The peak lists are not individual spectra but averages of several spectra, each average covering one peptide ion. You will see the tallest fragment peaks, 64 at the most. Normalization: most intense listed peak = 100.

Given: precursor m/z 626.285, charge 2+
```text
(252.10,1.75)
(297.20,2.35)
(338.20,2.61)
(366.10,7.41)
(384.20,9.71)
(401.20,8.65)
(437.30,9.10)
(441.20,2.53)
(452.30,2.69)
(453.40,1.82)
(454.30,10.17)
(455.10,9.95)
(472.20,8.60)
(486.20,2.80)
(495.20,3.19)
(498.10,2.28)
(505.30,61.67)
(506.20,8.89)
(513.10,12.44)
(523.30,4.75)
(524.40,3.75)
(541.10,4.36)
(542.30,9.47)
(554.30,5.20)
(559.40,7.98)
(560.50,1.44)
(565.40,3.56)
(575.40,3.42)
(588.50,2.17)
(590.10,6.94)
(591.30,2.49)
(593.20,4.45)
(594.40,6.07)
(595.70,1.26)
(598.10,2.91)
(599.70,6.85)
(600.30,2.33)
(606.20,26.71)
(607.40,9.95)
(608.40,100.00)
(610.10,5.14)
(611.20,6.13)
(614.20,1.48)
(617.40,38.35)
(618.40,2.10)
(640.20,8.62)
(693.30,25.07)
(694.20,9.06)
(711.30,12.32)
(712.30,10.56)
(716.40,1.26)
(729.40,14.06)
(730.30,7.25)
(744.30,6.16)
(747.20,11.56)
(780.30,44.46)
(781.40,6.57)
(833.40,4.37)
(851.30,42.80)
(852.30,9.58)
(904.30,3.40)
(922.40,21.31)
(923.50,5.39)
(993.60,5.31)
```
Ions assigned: 505.30 [y4], 606.20 [y5], 693.30 [y6], 780.30 [y7], 851.30 [y8], 922.40 [y9], 554.30 [y11++], 401.20 [b5], 472.20 [b6], 747.20 [b9], 833.40 [y8-H2O], 904.30 [y9-H2O], 384.20 [b5-NH3], 617.40 [precursor-H2O++], 506.20 [y4 M+1], 694.20 [y6 M+1], 781.40 [y7 M+1], 852.30 [y8 M+1], 923.50 [y9 M+1]
Potential peptides:
1. SGNAAASSTPNM[Oxidation]K | 99%
Mods: oxidation on M12
Calculated mass: 1250.5561 Da
Cleavages seen: 7 of 12
From protein: Synaptobrevin homolog 1 (syb1, Q92356)

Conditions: The origin of the sample is Schizosaccharomyces pombe. Fragmentation was carried out by CID. The fragment scans are low resolution (about ±0.5 m/z).